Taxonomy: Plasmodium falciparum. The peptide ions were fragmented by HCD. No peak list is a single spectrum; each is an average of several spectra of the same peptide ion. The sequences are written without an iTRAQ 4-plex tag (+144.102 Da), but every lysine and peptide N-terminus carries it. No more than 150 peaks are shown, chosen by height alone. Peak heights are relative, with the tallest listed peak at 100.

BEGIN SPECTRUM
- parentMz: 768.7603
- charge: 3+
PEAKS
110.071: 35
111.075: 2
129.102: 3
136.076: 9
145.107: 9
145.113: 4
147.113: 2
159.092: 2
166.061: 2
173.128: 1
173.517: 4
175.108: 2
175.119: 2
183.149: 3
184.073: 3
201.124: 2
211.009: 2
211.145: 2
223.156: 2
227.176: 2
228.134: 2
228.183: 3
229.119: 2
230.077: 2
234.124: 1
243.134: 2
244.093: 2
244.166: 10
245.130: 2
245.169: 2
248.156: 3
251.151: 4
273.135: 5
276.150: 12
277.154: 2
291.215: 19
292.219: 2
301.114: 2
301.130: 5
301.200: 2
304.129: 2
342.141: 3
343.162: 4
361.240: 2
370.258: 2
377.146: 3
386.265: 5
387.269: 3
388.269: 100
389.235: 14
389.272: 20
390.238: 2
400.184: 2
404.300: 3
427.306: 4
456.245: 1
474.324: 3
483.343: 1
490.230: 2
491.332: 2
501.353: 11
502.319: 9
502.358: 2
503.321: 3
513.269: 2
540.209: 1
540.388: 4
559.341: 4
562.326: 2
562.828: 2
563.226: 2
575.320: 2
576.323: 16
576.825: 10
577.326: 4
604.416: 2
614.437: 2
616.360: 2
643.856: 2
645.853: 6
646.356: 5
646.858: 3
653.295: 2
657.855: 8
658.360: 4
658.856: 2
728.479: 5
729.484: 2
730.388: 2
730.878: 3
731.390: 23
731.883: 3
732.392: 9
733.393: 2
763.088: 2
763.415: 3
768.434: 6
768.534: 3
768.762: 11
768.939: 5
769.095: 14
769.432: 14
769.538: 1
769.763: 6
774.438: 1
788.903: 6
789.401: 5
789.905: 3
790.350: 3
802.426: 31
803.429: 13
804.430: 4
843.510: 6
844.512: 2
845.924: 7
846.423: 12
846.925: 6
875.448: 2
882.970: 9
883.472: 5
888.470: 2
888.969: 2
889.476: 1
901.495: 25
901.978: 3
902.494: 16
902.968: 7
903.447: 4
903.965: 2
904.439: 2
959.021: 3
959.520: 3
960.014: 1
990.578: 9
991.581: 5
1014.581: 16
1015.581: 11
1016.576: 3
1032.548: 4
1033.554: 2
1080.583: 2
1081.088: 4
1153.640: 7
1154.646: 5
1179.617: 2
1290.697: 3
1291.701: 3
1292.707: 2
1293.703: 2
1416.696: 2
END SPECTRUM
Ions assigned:
291.215 y1 +K
388.269 y2 +P
501.353 y3 +L
614.437 y4 +L
728.479 y5 +N
843.510 y6 +D
990.578 y7 +F
1153.640 y8 +Y
1290.697 y9 +H
645.853 y9(2+)
901.978 y15(2+)
276.150 b1 +M
389.235 b2 +I
502.319 b3 +L
559.341 b4 +G
616.360 b5 +G
731.390 b6 +D
802.426 b7 +A
901.495 b8 +V
1014.581 b9 +L
576.323 b10(2+) +H
657.855 b11(2+) +Y
788.903 b13(2+) +FD
845.924 b14(2+) +N
370.258 y2-H2O
483.343 y3-H2O
248.156 a1
361.240 a2
474.324 a3
774.438 a7
763.088 prec-NH3(3+)
768.762 prec(3+)
183.149 int(LP-CO)
211.145 int(LP)
223.156 int(LH-CO)
227.176 int(IL)
228.134 int(NL)
230.077 int(DN)
244.093 int(GDA)
251.151 int(LH)
273.135 int(HY-CO)
301.114 int(GGDA)
301.130 int(HY)
343.162 int(DNL)
377.146 int(FDN)
456.245 int(DNLL)
490.230 int(FDNL)
540.209 int(YFDN)
563.226 int(HYFD)
110.071 immonium H
136.076 immonium Y
145.107 cleaved tag
111.075 immonium H isotope
277.154 b1 isotope
292.219 y1 isotope
389.272 y2 isotope
390.238 b2 isotope
502.358 y3 isotope
503.321 b3 isotope
576.825 b10(2+) isotope
577.326 b10(2+) 2nd isotope
646.356 y9(2+) isotope
646.858 y9(2+) 2nd isotope
658.360 b11(2+) isotope
658.856 b11(2+) 2nd isotope
729.484 y5 isotope
732.392 b6 isotope
733.393 b6 2nd isotope
763.415 prec-NH3(3+) isotope
769.095 prec(3+) isotope
769.432 prec(3+) 2nd isotope
769.763 prec(3+) 3rd isotope
789.401 b13(2+) isotope
789.905 b13(2+) 2nd isotope
803.429 b7 isotope
804.430 b7 2nd isotope
844.512 y6 isotope
846.423 b14(2+) isotope
846.925 b14(2+) 2nd isotope
902.494 b8 isotope
991.581 y7 isotope
1015.581 b9 isotope
1016.576 b9 2nd isotope
1154.646 y8 isotope
1291.701 y9 isotope
1292.707 y9 2nd isotope
1293.703 y9 3rd isotope
Best hit: MILGGDAVLHYFDNLLPK [99%]
Modifications: only the fixed ones; Chemical formula: C102[13C]6H170N24[15N]2O27S